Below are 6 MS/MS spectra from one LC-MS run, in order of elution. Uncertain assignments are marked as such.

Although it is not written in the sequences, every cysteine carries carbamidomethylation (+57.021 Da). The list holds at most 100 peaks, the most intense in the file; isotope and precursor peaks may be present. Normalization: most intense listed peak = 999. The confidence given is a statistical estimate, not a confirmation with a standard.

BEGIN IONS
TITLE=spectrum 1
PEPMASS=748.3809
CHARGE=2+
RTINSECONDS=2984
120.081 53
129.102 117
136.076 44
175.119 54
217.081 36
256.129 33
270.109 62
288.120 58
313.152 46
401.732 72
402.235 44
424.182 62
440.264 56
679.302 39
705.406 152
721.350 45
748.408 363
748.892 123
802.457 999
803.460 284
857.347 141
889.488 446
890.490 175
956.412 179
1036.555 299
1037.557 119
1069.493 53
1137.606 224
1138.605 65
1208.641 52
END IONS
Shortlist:
  ESAATFSPPPAPAPR	0.99
What each peak is:
y1: 175.119
y4: 440.264
y7: 705.406
y8: 802.457
y8++: 401.732
y9: 889.488
y10: 1036.555
y11: 1137.606
y12: 1208.641
b2: 217.081
b3: 288.120
b3-H2O: 270.109
imm. F: 120.081
y8++ 13C: 402.235
y8 13C: 803.460
y9 13C: 890.490
y10 13C: 1037.557
y11 13C: 1138.605

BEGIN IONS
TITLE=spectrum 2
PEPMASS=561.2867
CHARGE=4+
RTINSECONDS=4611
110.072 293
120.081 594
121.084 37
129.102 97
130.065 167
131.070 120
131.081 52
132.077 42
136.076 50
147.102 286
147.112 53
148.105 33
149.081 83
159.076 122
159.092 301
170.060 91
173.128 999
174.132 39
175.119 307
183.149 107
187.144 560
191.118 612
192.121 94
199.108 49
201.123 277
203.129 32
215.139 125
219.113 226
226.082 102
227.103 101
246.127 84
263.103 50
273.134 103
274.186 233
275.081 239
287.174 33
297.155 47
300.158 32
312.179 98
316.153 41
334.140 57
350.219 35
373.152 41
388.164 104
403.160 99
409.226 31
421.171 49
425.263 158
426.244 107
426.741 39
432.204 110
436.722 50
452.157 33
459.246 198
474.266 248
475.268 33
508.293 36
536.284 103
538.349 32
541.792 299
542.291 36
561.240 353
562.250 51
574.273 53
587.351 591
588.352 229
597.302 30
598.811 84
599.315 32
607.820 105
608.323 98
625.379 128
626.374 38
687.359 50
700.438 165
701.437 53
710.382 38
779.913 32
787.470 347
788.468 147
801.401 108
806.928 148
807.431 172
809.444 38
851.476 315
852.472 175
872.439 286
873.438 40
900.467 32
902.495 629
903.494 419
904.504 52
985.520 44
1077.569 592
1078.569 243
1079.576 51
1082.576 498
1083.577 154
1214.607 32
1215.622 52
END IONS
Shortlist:
  SLENWGEIVHPEPESILHR	0.99
What each peak is:
y1: 175.119
y2: 312.179
y3: 425.263
y4: 538.349
y5: 625.379
y7: 851.476
y7++: 426.244
y9: 1077.569
y10++: 607.820
y14++: 806.928
b2: 201.123
y10-H2O++: 598.811
a2: 173.128
GEI internal: 300.158
IVH internal: 350.219
WGE internal: 373.152
imm. H: 110.072
imm. W: 159.092
a2 13C: 174.132
y7++ 13C: 426.741
y10-H2O++ 13C: 599.315
y10++ 13C: 608.323
y14++ 13C: 807.431
y7 13C: 852.472
y9 13C: 1078.569
y9 13C2: 1079.576
Another precursor seems to contribute: AFDSILAEVR (2+, m/z 560.80): b2 219.113, y2 274.186, b3 334.140, b4 421.171, y4 474.266, y5 587.351, y6 700.438, y7 787.470, y8 902.495

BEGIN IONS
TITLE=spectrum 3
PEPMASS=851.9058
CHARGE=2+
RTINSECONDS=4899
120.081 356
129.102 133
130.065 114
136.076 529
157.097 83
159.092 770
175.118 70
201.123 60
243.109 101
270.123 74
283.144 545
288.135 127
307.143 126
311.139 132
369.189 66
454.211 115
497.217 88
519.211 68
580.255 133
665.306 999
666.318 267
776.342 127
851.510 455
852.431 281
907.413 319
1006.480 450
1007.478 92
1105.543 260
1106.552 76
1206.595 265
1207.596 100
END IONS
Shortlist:
  YFWTVVNQPNFCK	0.99
What each peak is:
y2: 307.143
y3: 454.211
y5: 665.306
y7: 907.413
y8: 1006.480
y9: 1105.543
y10: 1206.595
b2: 311.139
b3: 497.217
y1-H2O: 129.102
y6-NH3: 776.342
b4-H2O: 580.255
a2: 283.144
TV internal: 201.123
NQ internal: 243.109
WT-H2O internal: 270.123
WT internal: 288.135
imm. F: 120.081
imm. Y: 136.076
imm. W: 159.092
y8 13C: 1007.478
y9 13C: 1106.552
y10 13C: 1207.596

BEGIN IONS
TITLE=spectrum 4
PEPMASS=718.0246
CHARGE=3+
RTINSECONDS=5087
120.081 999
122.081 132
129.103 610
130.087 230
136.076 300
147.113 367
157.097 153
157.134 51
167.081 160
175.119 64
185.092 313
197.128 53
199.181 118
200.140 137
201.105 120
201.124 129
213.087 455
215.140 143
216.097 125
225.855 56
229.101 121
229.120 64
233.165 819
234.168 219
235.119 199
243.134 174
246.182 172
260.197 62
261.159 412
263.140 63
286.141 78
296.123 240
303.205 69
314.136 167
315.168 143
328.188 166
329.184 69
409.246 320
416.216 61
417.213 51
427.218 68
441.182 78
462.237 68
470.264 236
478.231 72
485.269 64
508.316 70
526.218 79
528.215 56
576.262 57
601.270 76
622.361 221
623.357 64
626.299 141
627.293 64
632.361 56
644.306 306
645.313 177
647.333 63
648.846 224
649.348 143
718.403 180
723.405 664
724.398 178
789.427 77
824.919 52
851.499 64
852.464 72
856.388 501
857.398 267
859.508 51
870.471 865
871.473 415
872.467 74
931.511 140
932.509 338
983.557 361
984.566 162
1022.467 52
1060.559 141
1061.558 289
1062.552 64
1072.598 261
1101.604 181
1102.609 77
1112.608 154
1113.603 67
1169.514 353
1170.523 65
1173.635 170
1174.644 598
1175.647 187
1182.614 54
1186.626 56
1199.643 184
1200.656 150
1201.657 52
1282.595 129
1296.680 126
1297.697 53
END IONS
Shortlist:
  AKESPMPDPSELFTNVYVK	0.99
What each peak is:
y1: 147.113
y2: 246.182
y3: 409.246
y4: 508.316
y5: 622.361
y6: 723.405
y7: 870.471
y8: 983.557
y9: 1112.608
y10: 1199.643
y11: 1296.680
y11++: 648.846
b2: 200.140
b3: 329.184
b4: 416.216
b6: 644.306
b8: 856.388
b11: 1169.514
b12: 1282.595
y1-H2O: 129.103
y1-NH3: 130.087
y7-H2O: 852.464
y7-NH3++: 427.218
y10-NH3: 1182.614
b6-H2O: 626.299
b6-NH3: 627.293
b10-H2O: 1022.467
b11-H2O++: 576.262
SP-CO internal: 157.097
SP-H2O internal: 167.081
SP internal: 185.092
PM-CO internal: 201.105
PD internal: 213.087
EL-CO internal: 215.140
TN internal: 216.097
PM internal: 229.101
LF-CO internal: 233.165
EL internal: 243.134
LF internal: 261.159
VY internal: 263.140
ESP-H2O internal: 296.123
ESP internal: 314.136
TNV internal: 315.168
PMPD internal: 441.182
FTNV internal: 462.237
TNVY internal: 478.231
PDPSE internal: 526.218
imm. F: 120.081
imm. Y: 136.076
LF-CO internal 13C: 234.168
b6 13C: 645.313
y11++ 13C: 649.348
b8 13C: 857.398
y7 13C: 871.473
y8 13C: 984.566
y9 13C: 1113.603
b11 13C: 1170.523
y10 13C: 1200.656
y10 13C2: 1201.657

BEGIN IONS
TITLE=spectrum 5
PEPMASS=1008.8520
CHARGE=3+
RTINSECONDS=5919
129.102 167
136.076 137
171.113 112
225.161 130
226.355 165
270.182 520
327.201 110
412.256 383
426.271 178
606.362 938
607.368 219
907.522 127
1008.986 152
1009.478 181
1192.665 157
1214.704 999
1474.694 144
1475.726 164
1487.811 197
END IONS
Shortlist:
  GVIIGVIDTGIYPDHPSFSDFGMPPPPAK	0.60
What each peak is:
y4: 412.256
y6: 606.362
y14: 1474.694
b3: 270.182
y28-NH3++: 1475.726
b10-H2O: 907.522
a2: 129.102
IG internal: 171.113
imm. Y: 136.076
y6 13C: 607.368

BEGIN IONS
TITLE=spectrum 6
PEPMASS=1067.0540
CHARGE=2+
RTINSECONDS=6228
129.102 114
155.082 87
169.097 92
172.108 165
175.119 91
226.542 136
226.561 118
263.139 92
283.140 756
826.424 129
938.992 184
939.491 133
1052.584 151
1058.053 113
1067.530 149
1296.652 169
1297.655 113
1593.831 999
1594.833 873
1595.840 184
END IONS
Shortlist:
  VSAPGQPTVEDLLNLYNFR	0.90
What each peak is:
y1: 175.119
y6: 826.424
y8: 1052.584
y10: 1296.652
y13: 1593.831
b2-H2O: 169.097
precursor-H2O++: 1058.053
PG internal: 155.082
PGQ internal: 283.140
y10 13C: 1297.655
y13 13C: 1594.833
y13 13C2: 1595.840

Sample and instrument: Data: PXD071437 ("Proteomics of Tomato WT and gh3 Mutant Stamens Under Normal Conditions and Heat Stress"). In terms of species, the sample is from Solanum lycopersicum. Sample conditions: strain: Micro-Tom; material: stamens from 10 mm floral buds. The digesting enzyme was trypsin. Data were collected on Q Exactive.